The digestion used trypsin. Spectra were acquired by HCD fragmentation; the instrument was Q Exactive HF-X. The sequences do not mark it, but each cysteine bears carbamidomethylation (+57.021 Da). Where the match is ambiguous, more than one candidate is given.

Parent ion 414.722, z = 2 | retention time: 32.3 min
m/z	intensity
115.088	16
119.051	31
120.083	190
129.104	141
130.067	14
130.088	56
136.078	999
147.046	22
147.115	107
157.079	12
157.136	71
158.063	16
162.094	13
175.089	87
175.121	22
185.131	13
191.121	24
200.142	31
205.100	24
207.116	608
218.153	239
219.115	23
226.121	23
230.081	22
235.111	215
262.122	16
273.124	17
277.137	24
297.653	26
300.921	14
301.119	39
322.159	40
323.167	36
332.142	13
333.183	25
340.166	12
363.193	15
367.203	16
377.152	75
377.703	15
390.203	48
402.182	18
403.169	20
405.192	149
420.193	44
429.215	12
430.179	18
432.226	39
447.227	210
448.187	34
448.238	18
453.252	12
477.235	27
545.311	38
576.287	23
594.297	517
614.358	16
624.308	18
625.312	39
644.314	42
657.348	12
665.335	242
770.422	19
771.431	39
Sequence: AIYNYGK
Confidence: low
Observed mass: 827.429 Da
Explained peaks:
- 130.088: y1-NH3+
- 136.078: immonium Y
- 147.115: y1+
- 157.136: a2+
- 185.131: b2+
- 367.203: y3+
- 644.314: y5+